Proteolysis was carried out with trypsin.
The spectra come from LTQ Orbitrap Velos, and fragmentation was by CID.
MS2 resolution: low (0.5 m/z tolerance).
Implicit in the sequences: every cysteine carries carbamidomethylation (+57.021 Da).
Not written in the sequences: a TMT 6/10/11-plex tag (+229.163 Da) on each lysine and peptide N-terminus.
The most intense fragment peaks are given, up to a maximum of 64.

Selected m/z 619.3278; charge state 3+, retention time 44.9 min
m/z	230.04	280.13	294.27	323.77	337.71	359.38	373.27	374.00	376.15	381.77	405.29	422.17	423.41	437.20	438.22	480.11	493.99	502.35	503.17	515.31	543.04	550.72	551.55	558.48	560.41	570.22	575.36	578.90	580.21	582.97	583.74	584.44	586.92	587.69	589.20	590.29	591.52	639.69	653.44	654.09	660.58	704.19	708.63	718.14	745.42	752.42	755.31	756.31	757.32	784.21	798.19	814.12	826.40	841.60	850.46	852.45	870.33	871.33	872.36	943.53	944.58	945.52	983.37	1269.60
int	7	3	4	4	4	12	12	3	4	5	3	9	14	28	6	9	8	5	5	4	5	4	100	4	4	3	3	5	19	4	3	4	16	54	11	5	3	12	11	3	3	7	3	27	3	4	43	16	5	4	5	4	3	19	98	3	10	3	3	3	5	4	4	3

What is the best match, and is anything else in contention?
KSAQLDGFECSR (99%)

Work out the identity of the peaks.
b6²⁺ 551.55, y6 755.31, b4²⁺ 437.20, b9²⁺ 718.14, b7²⁺ 580.21, b11²⁺ 841.60, y6 13C 756.31, b3²⁺ 373.27, b8²⁺ 653.44, y7 870.33, y3 422.17, b5²⁺ 493.99, b2²⁺ 337.71, y8 983.37, b1²⁺ 294.27, y7 13C 871.33, y11 1269.60, b3 745.42

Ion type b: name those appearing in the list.
b1, b2, b3, b4, b5, b6, b7, b8, b9 and b11.

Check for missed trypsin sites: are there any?
n = 1; after K1.